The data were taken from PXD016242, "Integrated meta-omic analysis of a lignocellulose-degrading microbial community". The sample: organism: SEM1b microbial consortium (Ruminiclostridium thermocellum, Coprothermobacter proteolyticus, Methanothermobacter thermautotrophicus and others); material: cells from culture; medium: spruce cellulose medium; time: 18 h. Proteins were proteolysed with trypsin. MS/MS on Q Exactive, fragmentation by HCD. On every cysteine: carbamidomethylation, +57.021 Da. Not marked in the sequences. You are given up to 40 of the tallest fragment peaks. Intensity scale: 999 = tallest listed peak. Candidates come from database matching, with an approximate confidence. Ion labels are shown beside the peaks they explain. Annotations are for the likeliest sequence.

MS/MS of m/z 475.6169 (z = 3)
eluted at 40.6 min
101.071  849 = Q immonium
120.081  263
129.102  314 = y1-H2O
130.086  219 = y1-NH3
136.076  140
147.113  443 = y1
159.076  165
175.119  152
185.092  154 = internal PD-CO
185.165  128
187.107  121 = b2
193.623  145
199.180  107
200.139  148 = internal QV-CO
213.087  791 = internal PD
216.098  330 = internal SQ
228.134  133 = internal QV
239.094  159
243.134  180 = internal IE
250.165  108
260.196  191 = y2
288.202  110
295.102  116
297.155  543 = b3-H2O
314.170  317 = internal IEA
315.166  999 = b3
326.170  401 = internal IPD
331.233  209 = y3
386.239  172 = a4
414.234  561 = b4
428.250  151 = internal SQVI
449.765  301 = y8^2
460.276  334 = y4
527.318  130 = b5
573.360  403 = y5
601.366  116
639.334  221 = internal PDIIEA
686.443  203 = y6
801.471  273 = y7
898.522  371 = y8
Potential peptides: {"VSQVIPDIIEAIK": "99%"}
PTMs: none; Calculated monoisotopic mass: 1423.8286 Da; Mass error: +0.2 ppm; Bond coverage: 11 of 12; Residues whose order the peaks leave open: V1-S2